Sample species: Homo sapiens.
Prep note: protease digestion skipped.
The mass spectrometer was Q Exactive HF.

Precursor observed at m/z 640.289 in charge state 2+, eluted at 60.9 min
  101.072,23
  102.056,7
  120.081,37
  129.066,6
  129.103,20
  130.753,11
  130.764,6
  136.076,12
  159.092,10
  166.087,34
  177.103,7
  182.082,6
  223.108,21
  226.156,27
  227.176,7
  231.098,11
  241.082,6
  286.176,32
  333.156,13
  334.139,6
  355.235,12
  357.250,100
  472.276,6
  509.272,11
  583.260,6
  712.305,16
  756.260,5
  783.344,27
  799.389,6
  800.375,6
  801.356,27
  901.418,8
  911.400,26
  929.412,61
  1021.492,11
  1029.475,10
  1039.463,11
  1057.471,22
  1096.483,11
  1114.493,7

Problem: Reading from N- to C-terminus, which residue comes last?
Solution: F, that is, phenylalanine.

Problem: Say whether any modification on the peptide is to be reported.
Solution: No.

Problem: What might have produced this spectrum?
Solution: EEWREAQQGF (very high)

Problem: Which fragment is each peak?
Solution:
* 166.087 = y1
* 223.108 = y2
* 1021.492 = y8
* 801.356 = b6
* 929.412 = b7
* 1057.471 = b8
* 1114.493 = b9
* 333.156 = y3-18
* 334.139 = y3-17
* 241.082 = b2-18
* 583.260 = b4-18
* 712.305 = b5-18
* 783.344 = b6-18
* 911.400 = b7-18
* 1039.463 = b8-18
* 1096.483 = b9-18
* 102.056 = a1
* 231.098 = a2
* 901.418 = a7
* 1029.475 = a8
* 101.072 = immonium Q
* 120.081 = immonium F
* 159.092 = immonium W

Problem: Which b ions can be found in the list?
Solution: b6, b7, b8 and b9.

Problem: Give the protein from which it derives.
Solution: Paired amphipathic helix protein Sin3b (SIN3B, O75182), residues 579 to 588.

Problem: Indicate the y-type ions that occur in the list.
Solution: y1, y2 and y8.